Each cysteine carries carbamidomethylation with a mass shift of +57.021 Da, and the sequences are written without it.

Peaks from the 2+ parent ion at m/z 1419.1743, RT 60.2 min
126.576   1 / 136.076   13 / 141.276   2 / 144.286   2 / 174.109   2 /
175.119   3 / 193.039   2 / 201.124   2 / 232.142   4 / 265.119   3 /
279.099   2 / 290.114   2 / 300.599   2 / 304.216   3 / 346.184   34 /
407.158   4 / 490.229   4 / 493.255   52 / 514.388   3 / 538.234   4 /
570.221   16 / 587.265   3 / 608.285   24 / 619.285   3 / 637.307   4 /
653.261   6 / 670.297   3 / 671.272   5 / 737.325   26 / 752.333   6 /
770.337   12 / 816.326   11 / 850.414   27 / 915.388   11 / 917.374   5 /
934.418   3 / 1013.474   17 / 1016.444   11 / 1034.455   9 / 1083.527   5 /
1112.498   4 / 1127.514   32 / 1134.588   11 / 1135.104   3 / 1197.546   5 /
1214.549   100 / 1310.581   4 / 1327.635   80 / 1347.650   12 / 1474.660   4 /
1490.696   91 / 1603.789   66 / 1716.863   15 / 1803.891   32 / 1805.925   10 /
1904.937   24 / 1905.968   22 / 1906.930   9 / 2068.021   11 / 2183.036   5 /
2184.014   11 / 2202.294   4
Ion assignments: [(175.119, "y1"), (232.142, "y2"), (346.184, "y4"), (493.255, "y5"), (608.285, "y6"), (737.325, "y7"), (850.414, "y8"), (1013.474, "y9"), (1127.514, "y10"), (1214.549, "y11"), (1327.635, "y12"), (1490.696, "y13"), (1603.789, "y14"), (1716.863, "y15"), (1803.891, "y16"), (1904.937, "y17"), (2068.021, "y18"), (2183.036, "y19"), (201.124, "b2"), (770.337, "b7"), (1034.455, "b9"), (1347.650, "b12"), (490.229, "b5-18"), (637.307, "b6-18"), (752.333, "b7-18"), (915.388, "b8-18"), (1016.444, "b9-18"), (265.119, "int TY"), (279.099, "int DY"), (407.158, "int GSFD"), (136.076, "imm. Y")]
Ranked matches:
  VTYGSFDYTSLLYLSNYLEDFGGGR - 99%
Mods: none; Molecular formula: C131H185N29O42; Calculated mass: 2836.3232 Da; Bond coverage: 19 of 24; Protein's organism: Homo sapiens; Residues the ladder does not order: V1-T2, Y3-F6

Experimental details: Origin (species): Homo sapiens. Digest: trypsin. For these spectra the fragmentation method was HCD.